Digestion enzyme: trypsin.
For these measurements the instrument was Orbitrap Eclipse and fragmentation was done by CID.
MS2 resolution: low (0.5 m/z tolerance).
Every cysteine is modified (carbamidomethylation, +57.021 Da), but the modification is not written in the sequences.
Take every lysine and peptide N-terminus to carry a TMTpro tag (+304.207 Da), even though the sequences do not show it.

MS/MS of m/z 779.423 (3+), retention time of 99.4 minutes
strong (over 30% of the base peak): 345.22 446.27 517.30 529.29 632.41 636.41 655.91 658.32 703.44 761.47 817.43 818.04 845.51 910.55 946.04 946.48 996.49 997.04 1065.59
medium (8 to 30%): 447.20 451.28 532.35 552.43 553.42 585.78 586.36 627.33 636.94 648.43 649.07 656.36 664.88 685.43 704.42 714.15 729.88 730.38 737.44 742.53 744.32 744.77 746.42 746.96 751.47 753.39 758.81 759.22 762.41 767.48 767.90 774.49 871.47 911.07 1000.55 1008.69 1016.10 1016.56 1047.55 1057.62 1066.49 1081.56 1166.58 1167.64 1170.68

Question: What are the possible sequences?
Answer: VQPLEEGLTGYAAWATGLR, confident

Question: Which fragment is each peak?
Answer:
y3: 345.22
y4: 446.27
y4 isotope: 447.20
y5: 517.30
b2: 532.35
b9-H2O++: 627.33
b9++: 636.41
b10-H2O++: 655.91
b10++: 664.88
y6-H2O: 685.43
y6: 703.44
y6 isotope: 704.42
b11-H2O++: 737.44
b4: 742.53
b11++: 746.42
y7: 774.49
b13++: 817.43
y8: 845.51
b5: 871.47
b14++: 910.55
b15++: 946.04
b16++: 996.49
b6: 1000.55
y9: 1008.69
b17-H2O++: 1016.10
b7: 1057.62
y10: 1065.59
y10 isotope: 1066.49
b18++: 1081.56
y11: 1166.58
y11 isotope: 1167.64
b8: 1170.68

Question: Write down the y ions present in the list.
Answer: y3, y4, y5, y6, y7, y8, y9, y10 and y11.

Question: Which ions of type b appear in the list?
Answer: b2, b4, b5, b6, b7, b8, b9, b10, b11, b13, b14, b15, b16 and b18.